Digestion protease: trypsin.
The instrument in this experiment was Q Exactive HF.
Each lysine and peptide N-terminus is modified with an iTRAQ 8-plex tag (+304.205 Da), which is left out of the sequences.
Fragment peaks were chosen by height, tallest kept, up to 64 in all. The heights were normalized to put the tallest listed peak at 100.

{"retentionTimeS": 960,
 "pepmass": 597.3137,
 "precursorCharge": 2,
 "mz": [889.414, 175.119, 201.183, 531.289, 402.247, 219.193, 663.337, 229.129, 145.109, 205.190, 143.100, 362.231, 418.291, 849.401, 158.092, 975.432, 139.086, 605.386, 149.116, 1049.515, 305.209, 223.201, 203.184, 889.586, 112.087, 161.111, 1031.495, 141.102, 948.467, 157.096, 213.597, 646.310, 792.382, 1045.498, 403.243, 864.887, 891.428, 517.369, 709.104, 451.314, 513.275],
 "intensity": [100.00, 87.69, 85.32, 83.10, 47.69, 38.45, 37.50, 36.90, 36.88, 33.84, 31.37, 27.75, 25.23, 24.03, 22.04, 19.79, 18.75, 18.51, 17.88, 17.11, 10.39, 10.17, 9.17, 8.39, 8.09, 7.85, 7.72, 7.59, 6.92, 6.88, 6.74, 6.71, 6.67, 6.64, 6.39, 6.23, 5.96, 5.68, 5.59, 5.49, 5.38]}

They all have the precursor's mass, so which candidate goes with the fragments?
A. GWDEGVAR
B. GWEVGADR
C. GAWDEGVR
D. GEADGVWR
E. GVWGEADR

GWDEGVAR, candidate A. Count the b and y ions that match: 9 for A, 3 for B, 2 for C, 2 for D and 2 for E.

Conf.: very strong
Fragment ions:
mz,ion
112.09,R-NH3 immonium
157.10,int. GV
158.09,y(1)-NH3
175.12,y(1)
229.13,y(2)-NH3
305.21,cleaved tag
362.23,b(1)
402.25,y(4)
513.28,y(5)-H2O
531.29,y(5)
646.31,y(6)
663.34,b(3)
792.38,b(4)
849.40,b(5)
948.47,b(6)